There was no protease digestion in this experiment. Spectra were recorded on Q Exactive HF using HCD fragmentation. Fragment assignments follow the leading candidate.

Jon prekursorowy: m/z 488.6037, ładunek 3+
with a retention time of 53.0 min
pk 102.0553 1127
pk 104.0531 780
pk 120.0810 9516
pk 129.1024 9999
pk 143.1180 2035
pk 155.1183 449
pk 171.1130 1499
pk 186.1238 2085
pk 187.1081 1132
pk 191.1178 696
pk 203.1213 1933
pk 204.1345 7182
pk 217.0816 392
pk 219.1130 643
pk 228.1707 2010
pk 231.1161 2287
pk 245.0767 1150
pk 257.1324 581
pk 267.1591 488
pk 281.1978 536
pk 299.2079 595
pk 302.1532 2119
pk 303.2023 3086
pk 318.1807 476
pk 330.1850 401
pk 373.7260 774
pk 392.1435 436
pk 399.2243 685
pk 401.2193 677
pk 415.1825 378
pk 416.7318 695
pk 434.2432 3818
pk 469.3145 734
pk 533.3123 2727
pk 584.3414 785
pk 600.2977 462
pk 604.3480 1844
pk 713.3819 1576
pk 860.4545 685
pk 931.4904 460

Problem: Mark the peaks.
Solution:
120.0810: imm(F)
204.1345: y2
434.2432: y4
303.2023: y3
533.3123: y5
231.1161: internal VM
302.1532: internal AVM
186.1238: b2
143.1180: internal IG-CO
228.1707: internal VK
203.1213: internal VM-CO
604.3480: y6
713.3819: b7
171.1130: internal IG
245.0767: internal DE
187.1081: y2-NH3
102.0553: imm(E)
584.3414: b6
104.0531: imm(M)
469.3145: b5
191.1178: internal FA-CO
399.2243: internal IGID
860.4545: b8
401.2193: internal AVMV
219.1130: internal FA
299.2079: b3
281.1978: b3-H2O
267.1591: y5++
318.1807: internal FAV
931.4904: b9
392.1435: internal DEF
330.1850: internal VMV
217.0816: internal DE-CO
415.1825: internal GIDE

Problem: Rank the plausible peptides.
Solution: {"GKIGIDEFAVMVKG": "99%"}

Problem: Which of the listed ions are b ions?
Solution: b2, b3, b5, b6, b7, b8 and b9.

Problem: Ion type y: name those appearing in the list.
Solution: y2, y3, y4, y5 and y6.